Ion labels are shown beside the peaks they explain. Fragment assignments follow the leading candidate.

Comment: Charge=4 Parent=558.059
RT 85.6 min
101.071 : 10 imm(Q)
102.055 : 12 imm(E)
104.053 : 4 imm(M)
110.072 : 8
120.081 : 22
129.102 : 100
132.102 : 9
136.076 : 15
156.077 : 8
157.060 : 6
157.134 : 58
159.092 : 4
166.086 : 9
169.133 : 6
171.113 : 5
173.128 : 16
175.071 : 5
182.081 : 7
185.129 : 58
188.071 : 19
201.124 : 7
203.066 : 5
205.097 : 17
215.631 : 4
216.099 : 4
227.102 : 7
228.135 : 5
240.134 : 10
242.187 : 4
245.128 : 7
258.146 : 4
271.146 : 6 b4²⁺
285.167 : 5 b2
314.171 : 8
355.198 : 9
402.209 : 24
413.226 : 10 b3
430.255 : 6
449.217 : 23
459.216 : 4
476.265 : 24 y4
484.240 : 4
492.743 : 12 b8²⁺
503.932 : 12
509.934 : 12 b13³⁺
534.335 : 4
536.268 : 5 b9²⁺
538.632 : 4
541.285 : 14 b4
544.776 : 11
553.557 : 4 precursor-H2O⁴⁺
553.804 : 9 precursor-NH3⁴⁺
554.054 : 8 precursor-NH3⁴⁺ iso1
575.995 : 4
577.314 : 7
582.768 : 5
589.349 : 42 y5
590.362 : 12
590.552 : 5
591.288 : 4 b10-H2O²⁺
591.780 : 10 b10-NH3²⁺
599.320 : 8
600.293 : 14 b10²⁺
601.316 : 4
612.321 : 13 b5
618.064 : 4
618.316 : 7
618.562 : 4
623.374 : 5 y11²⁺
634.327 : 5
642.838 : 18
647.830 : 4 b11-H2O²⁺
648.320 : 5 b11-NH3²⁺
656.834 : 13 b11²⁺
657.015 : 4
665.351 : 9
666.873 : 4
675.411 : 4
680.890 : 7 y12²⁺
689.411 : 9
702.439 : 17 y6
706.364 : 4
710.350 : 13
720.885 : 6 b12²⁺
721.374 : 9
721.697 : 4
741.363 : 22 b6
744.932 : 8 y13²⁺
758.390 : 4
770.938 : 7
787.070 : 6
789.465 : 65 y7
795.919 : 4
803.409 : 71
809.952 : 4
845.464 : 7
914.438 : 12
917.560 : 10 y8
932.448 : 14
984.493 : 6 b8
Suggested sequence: RQQQAEKDSQIKSIIGRLM (almost certain, 99%)
Elemental formula: C93H165N31O30S; Calculated mass: 2228.2059 Da; Share of listed intensity explained: 32%; Cleavages seen: 14 of 18; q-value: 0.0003; Taxon: Homo sapiens; Observed mass: 2228.207 Da; Cleavage: one end was not made by the enzyme

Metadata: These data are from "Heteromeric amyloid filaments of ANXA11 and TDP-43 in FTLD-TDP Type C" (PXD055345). Origin (species): Homo sapiens. Experimental condition: material: prefrontal cortex, sarkosyl-insoluble filament extract; clinical group: FTLD-TDP type C; extract: sarkosyl-insoluble, chymotrypsin digest; fraction: 3. Digested with chymotrypsin. MS2 spectra: HCD, acquired on Q Exactive Plus.